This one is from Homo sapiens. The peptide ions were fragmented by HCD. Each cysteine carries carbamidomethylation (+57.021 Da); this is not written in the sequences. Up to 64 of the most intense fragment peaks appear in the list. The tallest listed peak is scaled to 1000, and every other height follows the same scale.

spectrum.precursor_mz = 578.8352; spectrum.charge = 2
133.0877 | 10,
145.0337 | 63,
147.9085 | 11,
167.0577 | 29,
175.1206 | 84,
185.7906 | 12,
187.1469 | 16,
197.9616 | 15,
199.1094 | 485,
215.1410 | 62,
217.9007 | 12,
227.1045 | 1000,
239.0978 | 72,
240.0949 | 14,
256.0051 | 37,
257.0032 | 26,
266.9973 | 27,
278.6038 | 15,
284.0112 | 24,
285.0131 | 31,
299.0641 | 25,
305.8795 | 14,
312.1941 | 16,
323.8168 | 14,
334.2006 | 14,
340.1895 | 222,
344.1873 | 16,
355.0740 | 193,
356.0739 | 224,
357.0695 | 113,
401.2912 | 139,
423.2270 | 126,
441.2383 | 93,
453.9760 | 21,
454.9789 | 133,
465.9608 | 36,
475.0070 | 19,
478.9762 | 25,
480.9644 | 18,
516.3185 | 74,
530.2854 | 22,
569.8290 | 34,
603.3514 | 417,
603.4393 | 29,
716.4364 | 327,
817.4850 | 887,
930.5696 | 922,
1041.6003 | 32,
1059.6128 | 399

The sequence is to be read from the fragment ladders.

Precursor neutral mass is 1155.656 Da (m/z 578.8352, charge state 2+).

For the y series, read from the C-terminus and start from water plus a proton (19.018):
y1 175.1206: +156.1028 = R
y3 401.2912: +226.1706 = a gap consistent with L/I + L/I
y4 516.3185: +115.0273 = D
y5 603.3514: +87.0329 = S
y6 716.4364: +113.0850 = L/I
y7 817.4850: +101.0486 = T
y8 930.5696: +113.0846 = L/I
y9 1059.6128: +129.0432 = E
Spacing between the final y ion and MH+: 97.05 = P

b ions: N-terminus first, starting mass one proton (1.007):
b2 227.1045: +226.0972 = a gap consistent with E + P
b3 340.1895: +113.0850 = L/I
b4 441.2383: +101.0488 = T

These steps get as far as PELTLSD(226.1706 Da)R, leaving the gaps open. L = Leu or Ile.

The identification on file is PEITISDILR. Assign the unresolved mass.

226.1706 Da is IL, whose residues add up to 226.168.
Its calculated mass is 1155.650 Da, and the precursor gives 1155.656.

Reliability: 99%
Explained peaks:
- 175.1206: y1
- 187.1469: int IT-CO
- 199.1094: a2
- 215.1410: int IT
- 227.1045: b2
- 312.1941: a3
- 340.1895: b3
- 344.1873: int EIT
- 401.2912: y3
- 423.2270: b4-H2O
- 441.2383: b4
- 516.3185: y4
- 569.8290: prec-H2O++
- 603.3514: y5
- 716.4364: y6
- 817.4850: y7
- 930.5696: y8
- 1041.6003: y9-H2O
- 1059.6128: y9